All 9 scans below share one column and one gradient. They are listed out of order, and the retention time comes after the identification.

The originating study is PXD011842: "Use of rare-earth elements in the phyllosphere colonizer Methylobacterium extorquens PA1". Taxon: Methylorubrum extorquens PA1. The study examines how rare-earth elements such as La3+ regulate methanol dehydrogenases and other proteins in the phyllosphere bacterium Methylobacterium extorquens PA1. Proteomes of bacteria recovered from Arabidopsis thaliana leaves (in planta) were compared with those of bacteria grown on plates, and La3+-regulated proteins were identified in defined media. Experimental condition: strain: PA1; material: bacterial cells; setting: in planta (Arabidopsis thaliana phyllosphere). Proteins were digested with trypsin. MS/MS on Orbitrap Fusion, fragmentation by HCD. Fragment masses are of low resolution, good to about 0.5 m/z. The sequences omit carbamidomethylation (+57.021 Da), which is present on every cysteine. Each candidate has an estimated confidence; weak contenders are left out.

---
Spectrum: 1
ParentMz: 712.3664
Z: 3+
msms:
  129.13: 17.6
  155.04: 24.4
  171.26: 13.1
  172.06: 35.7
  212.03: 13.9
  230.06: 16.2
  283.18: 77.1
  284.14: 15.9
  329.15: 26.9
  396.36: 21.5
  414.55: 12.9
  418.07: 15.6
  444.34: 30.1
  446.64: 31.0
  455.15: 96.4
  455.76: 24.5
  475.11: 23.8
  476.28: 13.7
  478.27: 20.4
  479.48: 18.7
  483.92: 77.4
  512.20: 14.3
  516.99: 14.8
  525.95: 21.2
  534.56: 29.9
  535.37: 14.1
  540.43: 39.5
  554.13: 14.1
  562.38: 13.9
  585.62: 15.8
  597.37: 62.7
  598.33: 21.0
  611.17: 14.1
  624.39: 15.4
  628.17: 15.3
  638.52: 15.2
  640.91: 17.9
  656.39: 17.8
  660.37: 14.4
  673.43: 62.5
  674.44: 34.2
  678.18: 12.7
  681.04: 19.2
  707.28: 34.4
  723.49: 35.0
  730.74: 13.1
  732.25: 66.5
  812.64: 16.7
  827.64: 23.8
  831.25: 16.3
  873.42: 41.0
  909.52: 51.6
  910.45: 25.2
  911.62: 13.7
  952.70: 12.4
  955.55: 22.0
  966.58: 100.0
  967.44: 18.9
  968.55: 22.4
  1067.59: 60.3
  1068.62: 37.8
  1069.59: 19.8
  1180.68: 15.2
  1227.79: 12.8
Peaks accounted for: 329.15 y3 or b3, 414.55 b8²⁺, 444.34 b4, 478.27 b9²⁺, 483.92 y10²⁺, 534.56 y11²⁺, 540.43 y5, 585.62 b11²⁺, 597.37 y6, 598.33 y6 13C, 656.39 b6-NH3, 673.43 b6, 674.44 b6 13C, 732.25 y15²⁺, 827.64 b8, 909.52 y9, 910.45 y9 13C, 955.55 b9, 966.58 y10, 967.44 y10 13C, 1067.59 y11, 1180.68 y12
Assignment: KVTDTQPGQLTGPTNGPNGPR 0.99
Elution time: 31.2 minutes

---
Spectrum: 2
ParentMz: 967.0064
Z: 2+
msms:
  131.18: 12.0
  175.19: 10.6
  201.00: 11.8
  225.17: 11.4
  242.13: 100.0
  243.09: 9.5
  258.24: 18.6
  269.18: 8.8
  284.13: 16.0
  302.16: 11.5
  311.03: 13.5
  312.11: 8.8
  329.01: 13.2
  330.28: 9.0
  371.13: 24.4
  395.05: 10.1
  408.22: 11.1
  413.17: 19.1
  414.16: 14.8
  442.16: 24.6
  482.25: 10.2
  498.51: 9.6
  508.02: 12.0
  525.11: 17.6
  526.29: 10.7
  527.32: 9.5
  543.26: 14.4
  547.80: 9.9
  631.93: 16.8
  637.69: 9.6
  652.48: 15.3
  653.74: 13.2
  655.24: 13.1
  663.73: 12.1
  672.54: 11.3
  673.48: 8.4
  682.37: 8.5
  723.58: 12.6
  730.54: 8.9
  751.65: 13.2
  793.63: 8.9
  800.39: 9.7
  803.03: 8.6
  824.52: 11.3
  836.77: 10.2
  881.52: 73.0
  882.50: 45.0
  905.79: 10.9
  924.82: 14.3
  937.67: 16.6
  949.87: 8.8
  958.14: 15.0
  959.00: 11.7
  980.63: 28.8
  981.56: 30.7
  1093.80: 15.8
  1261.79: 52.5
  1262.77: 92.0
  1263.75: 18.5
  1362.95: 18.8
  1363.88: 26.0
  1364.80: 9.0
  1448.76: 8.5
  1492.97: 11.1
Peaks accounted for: 175.19 y1, 225.17 b2-NH3, 242.13 b2, 371.13 b3, 395.05 y3, 442.16 b4, 482.25 y4, 543.26 a5, 652.48 y6, 655.24 b6-NH3, 672.54 b6, 723.58 y7, 751.65 b7-H2O, 824.52 y8, 881.52 y9, 882.50 y9 13C, 958.14 precursor-H2O²⁺, 980.63 y10, 1093.80 y11, 1261.79 y13, 1362.95 y14
Assignment: LQEAETPALVGTALGSGYR 0.99
Elution time: 68.9 minutes

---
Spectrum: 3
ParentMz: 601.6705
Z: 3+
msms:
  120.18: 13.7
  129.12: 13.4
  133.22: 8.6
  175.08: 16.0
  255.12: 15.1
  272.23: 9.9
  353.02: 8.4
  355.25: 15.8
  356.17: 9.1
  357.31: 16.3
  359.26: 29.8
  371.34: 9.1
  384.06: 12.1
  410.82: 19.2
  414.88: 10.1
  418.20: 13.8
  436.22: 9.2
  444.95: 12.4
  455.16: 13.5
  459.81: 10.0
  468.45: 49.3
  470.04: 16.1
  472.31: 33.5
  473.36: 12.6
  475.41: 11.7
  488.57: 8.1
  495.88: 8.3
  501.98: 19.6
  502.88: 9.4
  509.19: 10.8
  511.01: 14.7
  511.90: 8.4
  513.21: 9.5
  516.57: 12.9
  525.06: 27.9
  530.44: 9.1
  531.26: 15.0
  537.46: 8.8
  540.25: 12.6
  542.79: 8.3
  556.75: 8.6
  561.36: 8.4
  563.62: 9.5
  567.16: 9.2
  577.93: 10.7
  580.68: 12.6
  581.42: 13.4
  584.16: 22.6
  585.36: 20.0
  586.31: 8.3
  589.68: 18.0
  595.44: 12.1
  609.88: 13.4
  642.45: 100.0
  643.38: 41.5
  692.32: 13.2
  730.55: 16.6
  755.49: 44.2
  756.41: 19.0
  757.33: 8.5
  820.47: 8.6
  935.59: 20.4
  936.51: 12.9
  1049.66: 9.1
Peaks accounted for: 120.18 imm F, 129.12 b2, 175.08 y1, 272.23 y2, 359.26 y3, 410.82 b7²⁺, 468.45 b8²⁺, 472.31 y4, 473.36 y4 13C, 525.06 b9²⁺, 581.42 b10²⁺, 585.36 y5, 586.31 y5 13C, 609.88 b11²⁺, 642.45 y6, 643.38 y6 13C, 692.32 b6, 755.49 y7, 756.41 y7 13C, 820.47 b7
Assignment: AGRFM(ox)LQDLLGLLSPR 0.99
Elution time: 98.5 minutes

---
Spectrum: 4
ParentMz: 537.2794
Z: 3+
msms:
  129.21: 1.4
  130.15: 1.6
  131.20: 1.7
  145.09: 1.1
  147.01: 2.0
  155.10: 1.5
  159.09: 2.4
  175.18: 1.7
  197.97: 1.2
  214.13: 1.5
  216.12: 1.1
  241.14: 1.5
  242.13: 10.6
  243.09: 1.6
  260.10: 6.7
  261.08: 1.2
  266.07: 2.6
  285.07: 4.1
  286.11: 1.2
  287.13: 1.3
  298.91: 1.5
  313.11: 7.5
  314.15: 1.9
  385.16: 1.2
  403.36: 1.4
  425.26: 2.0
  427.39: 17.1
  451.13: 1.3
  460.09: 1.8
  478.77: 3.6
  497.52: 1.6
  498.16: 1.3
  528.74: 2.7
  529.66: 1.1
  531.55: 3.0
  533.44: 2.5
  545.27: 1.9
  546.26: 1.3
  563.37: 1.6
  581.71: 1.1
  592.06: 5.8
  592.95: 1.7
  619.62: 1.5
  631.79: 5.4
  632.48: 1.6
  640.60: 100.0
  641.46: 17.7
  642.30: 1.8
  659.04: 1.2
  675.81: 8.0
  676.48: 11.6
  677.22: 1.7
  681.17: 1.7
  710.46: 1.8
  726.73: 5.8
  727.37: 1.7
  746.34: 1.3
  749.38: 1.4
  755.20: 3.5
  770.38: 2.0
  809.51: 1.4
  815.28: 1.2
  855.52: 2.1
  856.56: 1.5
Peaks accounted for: 159.09 b2, 242.13 b3-H2O, 260.10 b3, 266.07 y5²⁺, 313.11 b4-H2O, 592.06 y12²⁺, 640.60 y13²⁺, 675.81 y14²⁺, 726.73 y15²⁺, 855.52 y9, 856.56 y9 13C
Assignment: TGTAPGNRPGVAAGPMR 0.99
Elution time: 22.7 minutes

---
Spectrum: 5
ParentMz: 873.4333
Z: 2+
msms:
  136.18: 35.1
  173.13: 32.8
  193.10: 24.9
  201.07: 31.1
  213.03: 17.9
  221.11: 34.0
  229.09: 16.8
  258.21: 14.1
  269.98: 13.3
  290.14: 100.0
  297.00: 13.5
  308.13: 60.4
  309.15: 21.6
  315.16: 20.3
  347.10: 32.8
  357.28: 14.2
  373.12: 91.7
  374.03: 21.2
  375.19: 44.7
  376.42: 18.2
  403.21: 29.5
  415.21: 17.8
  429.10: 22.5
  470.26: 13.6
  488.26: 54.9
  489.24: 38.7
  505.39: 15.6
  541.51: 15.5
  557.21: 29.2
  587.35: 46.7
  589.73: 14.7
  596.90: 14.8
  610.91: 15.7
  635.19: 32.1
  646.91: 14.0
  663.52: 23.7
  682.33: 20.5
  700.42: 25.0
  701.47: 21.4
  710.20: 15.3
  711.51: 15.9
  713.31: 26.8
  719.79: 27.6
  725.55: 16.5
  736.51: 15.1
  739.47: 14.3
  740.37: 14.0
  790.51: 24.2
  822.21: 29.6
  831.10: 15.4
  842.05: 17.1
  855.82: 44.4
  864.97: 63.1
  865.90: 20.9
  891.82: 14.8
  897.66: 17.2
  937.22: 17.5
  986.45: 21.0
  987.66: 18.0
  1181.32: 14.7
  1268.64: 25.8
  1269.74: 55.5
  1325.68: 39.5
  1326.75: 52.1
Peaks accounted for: 136.18 imm Y, 193.10 a2, 221.11 b2, 258.21 y2-H2O, 290.14 b3-H2O, 308.13 b3, 373.12 y3, 374.03 y3 13C, 403.21 b4-H2O, 470.26 y4-H2O, 488.26 y4, 557.21 b6-H2O, 587.35 y5, 635.19 y11²⁺, 663.52 y12²⁺, 682.33 y6-H2O, 700.42 y6, 1268.64 y11, 1325.68 y12
Assignment: GYSIGPDDQLIVDPEK 0.99
Elution time: 68.3 minutes

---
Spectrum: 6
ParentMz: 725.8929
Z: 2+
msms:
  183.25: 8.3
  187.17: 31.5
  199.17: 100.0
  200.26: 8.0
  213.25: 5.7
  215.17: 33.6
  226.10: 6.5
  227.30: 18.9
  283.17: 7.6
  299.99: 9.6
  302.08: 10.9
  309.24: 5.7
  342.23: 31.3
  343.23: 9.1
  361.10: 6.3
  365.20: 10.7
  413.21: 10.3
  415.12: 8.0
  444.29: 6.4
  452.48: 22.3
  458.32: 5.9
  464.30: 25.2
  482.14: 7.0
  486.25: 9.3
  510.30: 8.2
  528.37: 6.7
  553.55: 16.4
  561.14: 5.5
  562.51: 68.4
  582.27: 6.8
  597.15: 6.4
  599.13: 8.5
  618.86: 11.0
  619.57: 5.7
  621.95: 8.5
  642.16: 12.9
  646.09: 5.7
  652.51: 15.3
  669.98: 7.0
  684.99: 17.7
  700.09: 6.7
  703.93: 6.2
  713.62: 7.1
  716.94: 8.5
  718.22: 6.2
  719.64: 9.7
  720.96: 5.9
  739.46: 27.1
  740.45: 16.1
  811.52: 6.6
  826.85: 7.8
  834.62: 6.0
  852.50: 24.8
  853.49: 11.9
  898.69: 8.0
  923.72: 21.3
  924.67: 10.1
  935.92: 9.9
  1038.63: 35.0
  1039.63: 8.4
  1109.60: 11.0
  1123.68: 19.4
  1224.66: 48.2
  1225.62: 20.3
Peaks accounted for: 199.17 a2, 227.30 b2, 342.23 b3, 365.20 y3, 413.21 b4, 452.48 y4, 510.30 b5-H2O, 528.37 b5, 652.51 y6, 716.94 precursor-H2O²⁺, 739.46 y7, 740.45 y7 13C, 834.62 y8-H2O, 852.50 y8, 853.49 y8 13C, 923.72 y9, 924.67 y9 13C, 1038.63 y10, 1039.63 y10 13C, 1109.60 y11, 1224.66 y12, 1225.62 y12 13C
Assignment: LLDADALSSLSFAK 0.99
Elution time: 84.1 minutes

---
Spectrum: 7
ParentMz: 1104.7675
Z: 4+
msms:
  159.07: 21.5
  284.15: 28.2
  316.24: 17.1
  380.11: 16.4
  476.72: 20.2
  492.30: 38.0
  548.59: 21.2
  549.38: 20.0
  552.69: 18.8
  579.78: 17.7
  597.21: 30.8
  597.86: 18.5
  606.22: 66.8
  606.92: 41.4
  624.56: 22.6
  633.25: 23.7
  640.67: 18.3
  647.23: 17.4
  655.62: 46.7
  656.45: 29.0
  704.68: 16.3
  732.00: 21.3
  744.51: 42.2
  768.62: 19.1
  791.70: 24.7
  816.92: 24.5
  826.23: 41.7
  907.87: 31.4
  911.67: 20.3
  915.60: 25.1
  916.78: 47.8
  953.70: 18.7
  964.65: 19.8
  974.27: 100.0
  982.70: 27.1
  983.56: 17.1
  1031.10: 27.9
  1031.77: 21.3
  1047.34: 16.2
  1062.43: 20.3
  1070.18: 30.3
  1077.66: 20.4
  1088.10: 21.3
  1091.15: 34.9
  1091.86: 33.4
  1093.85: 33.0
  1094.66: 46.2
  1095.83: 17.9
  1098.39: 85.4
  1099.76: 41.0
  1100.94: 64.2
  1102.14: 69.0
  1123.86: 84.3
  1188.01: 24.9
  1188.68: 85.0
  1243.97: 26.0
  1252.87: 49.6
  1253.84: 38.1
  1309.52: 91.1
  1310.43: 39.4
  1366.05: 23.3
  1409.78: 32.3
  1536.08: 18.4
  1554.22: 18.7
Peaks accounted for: 159.07 imm W, 284.15 b5²⁺, 380.11 b3, 492.30 y4, 606.22 b11²⁺, 655.62 y5 or b12²⁺, 744.51 y11²⁺, 768.62 y6, 911.67 b8, 915.60 y7, 916.78 y14²⁺, 974.27 y15²⁺, 982.70 b9, 983.56 b9 13C, 1123.86 y17²⁺, 1188.01 y18²⁺, 1252.87 y19²⁺, 1309.52 y20²⁺, 1366.05 y21²⁺, 1554.22 y25²⁺
Assignment: ELHSVTDEANDVSTTSLLEEWIDQSEERTWFLYESTR 0.99
Elution time: 106.6 minutes

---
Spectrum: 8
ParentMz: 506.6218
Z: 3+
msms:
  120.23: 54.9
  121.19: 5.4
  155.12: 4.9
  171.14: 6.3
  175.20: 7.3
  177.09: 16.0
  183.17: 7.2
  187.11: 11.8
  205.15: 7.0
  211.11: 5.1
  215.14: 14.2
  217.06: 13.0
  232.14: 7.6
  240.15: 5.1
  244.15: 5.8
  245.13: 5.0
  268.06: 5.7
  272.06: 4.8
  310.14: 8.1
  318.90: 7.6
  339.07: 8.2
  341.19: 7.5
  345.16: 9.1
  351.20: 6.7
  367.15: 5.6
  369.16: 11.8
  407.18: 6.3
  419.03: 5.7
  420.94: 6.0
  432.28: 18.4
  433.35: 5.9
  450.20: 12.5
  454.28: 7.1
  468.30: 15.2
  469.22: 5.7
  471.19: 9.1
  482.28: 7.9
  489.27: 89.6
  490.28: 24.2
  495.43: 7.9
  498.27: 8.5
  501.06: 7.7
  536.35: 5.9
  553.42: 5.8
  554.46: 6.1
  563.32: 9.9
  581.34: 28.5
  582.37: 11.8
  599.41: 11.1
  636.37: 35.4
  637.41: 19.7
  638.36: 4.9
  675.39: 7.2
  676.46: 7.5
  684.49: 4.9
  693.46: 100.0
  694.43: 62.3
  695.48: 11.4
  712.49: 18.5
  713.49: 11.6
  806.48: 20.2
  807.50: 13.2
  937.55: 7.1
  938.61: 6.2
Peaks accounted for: 120.23 imm F, 175.20 y1, 187.11 a2, 215.14 b2, 232.14 y2, 244.15 a3, 341.19 a4, 345.16 y3, 351.20 b4-H2O, 369.16 b4, 432.28 y4, 433.35 y4 13C, 454.28 a5, 482.28 b5, 489.27 y5, 490.28 y5 13C, 553.42 a6, 563.32 b6-H2O, 581.34 b6, 582.37 b6 13C, 636.37 y6, 675.39 y7-H2O, 693.46 y7, 712.49 b7, 806.48 y8, 937.55 y9
Assignment: ITGPIVMIGFGSIGR 0.99
Elution time: 90.3 minutes

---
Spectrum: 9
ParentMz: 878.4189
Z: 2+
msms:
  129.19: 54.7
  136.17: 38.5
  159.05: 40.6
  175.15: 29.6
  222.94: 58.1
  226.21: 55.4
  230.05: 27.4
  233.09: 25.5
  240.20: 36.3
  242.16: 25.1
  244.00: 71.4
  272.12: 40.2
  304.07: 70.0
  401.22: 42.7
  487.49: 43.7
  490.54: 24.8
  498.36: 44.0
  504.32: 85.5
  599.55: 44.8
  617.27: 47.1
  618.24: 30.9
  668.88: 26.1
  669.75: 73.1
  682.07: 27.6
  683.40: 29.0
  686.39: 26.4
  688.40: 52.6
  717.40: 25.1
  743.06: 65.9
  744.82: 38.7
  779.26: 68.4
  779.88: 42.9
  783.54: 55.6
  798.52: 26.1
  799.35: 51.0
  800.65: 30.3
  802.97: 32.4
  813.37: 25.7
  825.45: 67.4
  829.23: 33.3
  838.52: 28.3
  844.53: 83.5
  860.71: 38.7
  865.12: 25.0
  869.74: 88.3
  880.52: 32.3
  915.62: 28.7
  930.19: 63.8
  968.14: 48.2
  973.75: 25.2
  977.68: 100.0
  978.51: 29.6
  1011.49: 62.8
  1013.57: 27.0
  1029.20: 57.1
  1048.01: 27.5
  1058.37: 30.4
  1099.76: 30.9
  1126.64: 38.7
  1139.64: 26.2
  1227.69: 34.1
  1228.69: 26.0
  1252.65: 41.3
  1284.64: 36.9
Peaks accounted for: 175.15 y1, 272.12 b3, 304.07 y2, 401.22 b4, 504.32 y4, 617.27 y5, 688.40 y6, 717.40 a7, 743.06 y12²⁺, 799.35 y13²⁺, 825.45 y7, 869.74 precursor-H2O²⁺, 1011.49 y8, 1126.64 y9, 1139.64 b10, 1227.69 y10, 1228.69 y10 13C, 1252.65 b11
Assignment: SAIEQTDWHAIAEER 0.99
Elution time: 50.8 minutes